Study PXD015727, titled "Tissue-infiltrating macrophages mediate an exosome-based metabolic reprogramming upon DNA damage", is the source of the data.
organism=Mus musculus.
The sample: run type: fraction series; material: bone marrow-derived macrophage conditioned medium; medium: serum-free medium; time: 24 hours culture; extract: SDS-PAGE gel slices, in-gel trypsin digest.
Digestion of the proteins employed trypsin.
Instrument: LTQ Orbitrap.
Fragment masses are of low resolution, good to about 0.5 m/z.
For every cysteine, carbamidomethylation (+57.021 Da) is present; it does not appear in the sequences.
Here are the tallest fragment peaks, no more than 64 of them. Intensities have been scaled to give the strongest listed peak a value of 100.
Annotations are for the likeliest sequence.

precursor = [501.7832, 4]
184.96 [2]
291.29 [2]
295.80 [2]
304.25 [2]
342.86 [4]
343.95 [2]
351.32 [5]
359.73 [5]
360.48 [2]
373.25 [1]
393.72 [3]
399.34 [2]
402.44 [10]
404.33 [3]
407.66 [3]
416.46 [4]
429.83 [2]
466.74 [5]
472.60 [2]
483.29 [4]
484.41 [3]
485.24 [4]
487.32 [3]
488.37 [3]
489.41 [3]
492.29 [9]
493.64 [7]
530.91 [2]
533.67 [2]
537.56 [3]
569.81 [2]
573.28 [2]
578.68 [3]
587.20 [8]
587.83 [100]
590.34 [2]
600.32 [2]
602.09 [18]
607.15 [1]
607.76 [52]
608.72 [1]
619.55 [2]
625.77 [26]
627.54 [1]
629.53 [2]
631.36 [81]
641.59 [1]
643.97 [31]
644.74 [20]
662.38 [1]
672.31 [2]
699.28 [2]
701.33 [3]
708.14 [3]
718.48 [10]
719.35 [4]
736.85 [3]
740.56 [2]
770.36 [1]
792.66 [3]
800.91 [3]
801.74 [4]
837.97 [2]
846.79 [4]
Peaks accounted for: 291.29 = y(3)+; 404.33 = y(4)+; 530.91 = y(9)++; 587.83 = y(10)++; 643.97 = y(11)++; 708.14 = y(12)++; 631.36 = y(16)+++; 590.34 = b(5)+; 718.48 = b(6)+; 800.91 = b(13)++; 701.33 = b(6)-NH3+; 607.76 = b(10)++ or y(15)+++; 719.35 = b(6)+ 13C
Match: LAKYNQILRIEEELGSK
Confidence: high
Mods: none
Elemental formula: C89H150N24O28
Monoisotopic mass: 2003.1051 Da
Precursor mass error: -0.7 ppm
Bond coverage: 7 of 16
Protein match: Alpha-enolase (Eno1, P17182)
Species: Mus musculus